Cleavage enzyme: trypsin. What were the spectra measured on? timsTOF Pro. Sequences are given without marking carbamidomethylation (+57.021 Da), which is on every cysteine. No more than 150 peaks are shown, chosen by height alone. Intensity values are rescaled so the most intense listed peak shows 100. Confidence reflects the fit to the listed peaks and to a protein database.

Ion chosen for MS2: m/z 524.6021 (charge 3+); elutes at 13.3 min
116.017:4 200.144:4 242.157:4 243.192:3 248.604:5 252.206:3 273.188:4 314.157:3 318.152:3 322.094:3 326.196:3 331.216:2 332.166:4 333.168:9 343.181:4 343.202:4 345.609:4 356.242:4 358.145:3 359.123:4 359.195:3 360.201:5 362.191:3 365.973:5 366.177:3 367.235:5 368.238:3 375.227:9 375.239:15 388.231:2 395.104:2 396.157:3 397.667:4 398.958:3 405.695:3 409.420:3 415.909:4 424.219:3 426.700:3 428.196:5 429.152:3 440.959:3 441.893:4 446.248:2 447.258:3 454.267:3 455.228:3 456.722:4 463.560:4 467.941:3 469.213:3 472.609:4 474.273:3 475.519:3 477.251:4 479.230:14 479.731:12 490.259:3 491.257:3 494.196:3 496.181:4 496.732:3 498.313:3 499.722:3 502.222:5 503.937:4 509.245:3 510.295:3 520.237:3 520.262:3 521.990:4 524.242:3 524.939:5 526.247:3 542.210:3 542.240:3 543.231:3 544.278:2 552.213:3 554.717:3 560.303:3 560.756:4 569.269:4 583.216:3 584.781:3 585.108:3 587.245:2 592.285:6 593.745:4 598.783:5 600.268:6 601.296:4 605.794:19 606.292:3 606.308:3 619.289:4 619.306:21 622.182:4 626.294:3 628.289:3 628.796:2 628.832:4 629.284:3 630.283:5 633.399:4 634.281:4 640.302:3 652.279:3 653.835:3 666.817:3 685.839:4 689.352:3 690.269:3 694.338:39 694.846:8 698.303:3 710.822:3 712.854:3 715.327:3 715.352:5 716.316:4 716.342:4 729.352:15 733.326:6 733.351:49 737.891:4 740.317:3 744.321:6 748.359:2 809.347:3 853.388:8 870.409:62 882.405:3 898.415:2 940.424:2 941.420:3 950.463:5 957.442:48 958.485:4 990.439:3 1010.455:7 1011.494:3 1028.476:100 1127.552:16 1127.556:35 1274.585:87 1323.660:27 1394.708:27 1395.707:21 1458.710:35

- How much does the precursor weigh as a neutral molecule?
  1570.784 Da, the result of (m/z minus 1.00728) times 3.

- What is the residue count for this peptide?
  Number of residues: 14.

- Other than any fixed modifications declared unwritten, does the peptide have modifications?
  Yes, namely oxidation on M4.

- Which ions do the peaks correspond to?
  internal M[Oxidation]VA: 318.152
internal AIM[Oxidation]: 332.166
internal NED: 359.123
y3: 375.239
y7-H2O++: 426.700
b9++: 477.251
y8++: 479.230
y8++ isotope: 479.731
y4: 490.259
internal HNED: 496.181
y5-H2O: 601.296
y5: 619.306
y11-NH3++: 629.284
y12++: 694.338
y12++ isotope: 694.846
y6-H2O: 715.352
y6-NH3: 716.316
y6: 733.351
y7-NH3: 853.388
y7: 870.409
y8-NH3: 940.424
y8: 957.442
y9-H2O: 1010.455
y9: 1028.476
y10: 1127.552
y11: 1274.585
y13-CH4SO: 1394.708
y13-CH4SO isotope: 1395.707
y13: 1458.710

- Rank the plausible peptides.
  1) IAIM[Oxidation]VASHNEDTVR (99%)